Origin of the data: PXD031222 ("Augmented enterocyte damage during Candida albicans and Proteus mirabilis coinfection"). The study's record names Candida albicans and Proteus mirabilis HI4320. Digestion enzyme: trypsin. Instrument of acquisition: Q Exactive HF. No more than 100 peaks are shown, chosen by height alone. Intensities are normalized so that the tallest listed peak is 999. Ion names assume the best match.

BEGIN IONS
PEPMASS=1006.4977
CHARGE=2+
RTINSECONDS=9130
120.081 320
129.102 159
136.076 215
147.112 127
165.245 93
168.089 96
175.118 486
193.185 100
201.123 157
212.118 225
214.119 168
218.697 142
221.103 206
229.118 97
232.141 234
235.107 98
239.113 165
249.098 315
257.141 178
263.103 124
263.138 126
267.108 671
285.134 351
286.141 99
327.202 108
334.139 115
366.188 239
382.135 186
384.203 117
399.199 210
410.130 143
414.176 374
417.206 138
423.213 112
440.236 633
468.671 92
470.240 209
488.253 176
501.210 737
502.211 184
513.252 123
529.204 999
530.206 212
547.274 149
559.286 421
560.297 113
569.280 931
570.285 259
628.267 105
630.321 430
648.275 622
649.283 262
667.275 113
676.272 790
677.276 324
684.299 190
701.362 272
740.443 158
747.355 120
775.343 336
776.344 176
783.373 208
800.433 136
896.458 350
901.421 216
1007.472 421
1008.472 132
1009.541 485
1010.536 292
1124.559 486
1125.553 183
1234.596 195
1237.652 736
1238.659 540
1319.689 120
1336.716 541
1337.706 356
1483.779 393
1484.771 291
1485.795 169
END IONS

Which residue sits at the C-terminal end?
Arginine, i.e. R.

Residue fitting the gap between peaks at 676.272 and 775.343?
A difference of 99.071 is observed; it matches valine (V), residue mass 99.068.

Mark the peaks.
175.118 y1 +R | 440.236 y4 +GHA | 569.280 y5 +E | 684.299 y6 +D | 783.373 y7 +V | 896.458 y8 +L | 1009.541 y9 +I | 1124.559 y10 +D | 1237.652 y11 +L | 1336.716 y12 +V | 1483.779 y13 +F | 263.103 b2 +FD | 529.204 b4 +EH | 676.272 b5 +F | 775.343 b6 +V | 366.188 y3-NH3 | 423.213 y4-NH3 | 667.275 y6-NH3 | 1319.689 y12-NH3 | 235.107 a2 | 501.210 a4 | 648.275 a5 | 201.123 int(LD-CO) | 229.118 int(LD) | 239.113 int(EH-CO) | 249.098 int(EH-H2O) | 257.141 int(HF-CO) | 267.108 int(EH) | 285.134 int(HF) | 382.135 int(DEH) | 384.203 int(HFV) | 414.176 int(EHF) | 120.081 imm(F) | 502.211 a4 isotope | 530.206 b4 isotope | 570.285 y5 isotope | 649.283 a5 isotope | 677.276 b5 isotope | 776.344 b6 isotope | 1010.536 y9 isotope | 1125.553 y10 isotope | 1238.659 y11 isotope | 1484.771 y13 isotope

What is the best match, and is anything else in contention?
{"FDEHFVLDILVDEGHAR": 0.99}

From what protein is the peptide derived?
Fumarate reductase flavoprotein subunit (frdA, B4EWY7, Proteus mirabilis), residues 153 to 169.

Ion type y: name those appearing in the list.
y1, y4, y5, y6, y7, y8, y9, y10, y11, y12 and y13.